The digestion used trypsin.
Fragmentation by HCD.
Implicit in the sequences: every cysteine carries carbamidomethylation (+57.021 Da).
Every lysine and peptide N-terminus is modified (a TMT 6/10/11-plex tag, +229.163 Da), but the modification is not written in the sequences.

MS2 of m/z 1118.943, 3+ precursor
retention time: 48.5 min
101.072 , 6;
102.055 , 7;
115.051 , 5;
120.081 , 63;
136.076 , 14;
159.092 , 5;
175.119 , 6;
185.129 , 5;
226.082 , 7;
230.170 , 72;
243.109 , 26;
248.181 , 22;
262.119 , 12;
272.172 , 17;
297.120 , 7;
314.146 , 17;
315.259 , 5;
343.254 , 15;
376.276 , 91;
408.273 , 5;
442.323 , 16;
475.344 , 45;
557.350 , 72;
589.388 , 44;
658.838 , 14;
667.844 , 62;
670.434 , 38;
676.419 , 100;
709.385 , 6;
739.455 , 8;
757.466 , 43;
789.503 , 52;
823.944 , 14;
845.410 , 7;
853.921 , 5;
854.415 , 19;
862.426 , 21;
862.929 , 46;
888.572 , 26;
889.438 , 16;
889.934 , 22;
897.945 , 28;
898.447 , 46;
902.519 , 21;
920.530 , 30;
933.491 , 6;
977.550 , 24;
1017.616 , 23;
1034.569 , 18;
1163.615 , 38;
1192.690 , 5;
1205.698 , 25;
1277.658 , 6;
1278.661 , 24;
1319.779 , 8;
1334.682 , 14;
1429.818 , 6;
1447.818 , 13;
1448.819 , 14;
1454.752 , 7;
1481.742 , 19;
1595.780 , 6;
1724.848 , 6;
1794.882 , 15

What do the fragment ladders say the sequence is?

Precursor: m/z 1118.943; charge: 3+; neutral mass: 3353.807 Da.

In the y series, reading runs from the C-terminus and begins at water plus a proton (19.018):
y1 376.276: +357.258 = K(+229.16)
y2 475.344: +99.068 = V
y3 589.388: +114.044 = N
y4 676.419: +87.031 = S
y5 789.503: +113.084 = L/I
y6 888.572: +99.069 = V
y7 1017.616: +129.044 = E
y9 1205.698: +188.082 = perhaps S + T (order unknown)
y11 1447.818: +242.120 = perhaps E + L/I, or N + Q (order unknown)
Subtracting the last y ion from MH+: 1907.00 = a gap, left open

The b series is read from the N-terminus and starts from a proton (1.007):
b1 343.254: +342.247 = L/I with the terminal +229.16
b2 442.323: +99.069 = V
b3 557.350: +115.027 = D
b4 670.434: +113.084 = L/I
b5 757.466: +87.032 = S
b6 920.530: +163.064 = Y
b7 977.550: +57.020 = G
b8 1034.569: +57.019 = G
b9 1163.615: +129.046 = E
b10 1277.658: +114.043 = N
b11 1334.682: +57.024 = G
b12 1481.742: +147.060 = F
b13 1595.780: +114.038 = N
b15 1794.882: +199.102 = perhaps A + Q (order unknown)

Given the precursor mass, the b ion at 1794.882 and the y ion at 1447.818 break bonds that are 113.12 apart: L/I

So far the sequence reads LVDLSYGGENGFN<199.102>L<242.120><188.082>EVLSNVK, with masses in place of the unread parts. L = Leu or Ile.

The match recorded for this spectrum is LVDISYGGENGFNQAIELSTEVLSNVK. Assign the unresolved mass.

- QA: calculated 199.096, observed 199.102
- EL: calculated 242.127, observed 242.120
- ST: calculated 188.080, observed 188.082
Its calculated mass is 3353.776 Da, and the precursor gives 3353.807.

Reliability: 90%
Ion assignments:
101.072: immonium Q
102.055: immonium E
115.051: int(GG)
120.081: immonium F
136.076: immonium Y
185.129: int(AI)
230.170: cleaved tag
243.109: int(NQ)
262.119: int(FN)
314.146: int(NQA)
315.259: a1
343.254: b1
376.276: y1
442.323: b2
475.344: y2
557.350: b3
589.388: y3
670.434: b4
676.419: y4
739.455: b5-18
757.466: b5
789.503: y5
888.572: y6
902.519: b6-18
920.530: b6
933.491: y24(3+)
977.550: b7
1017.616: y7
1034.569: b8
1163.615: b9
1205.698: y9
1277.658: b10
1334.682: b11
1429.818: y11-18
1447.818: y11
1448.819: y11 M+1
1481.742: b12
1595.780: b13
1794.882: b15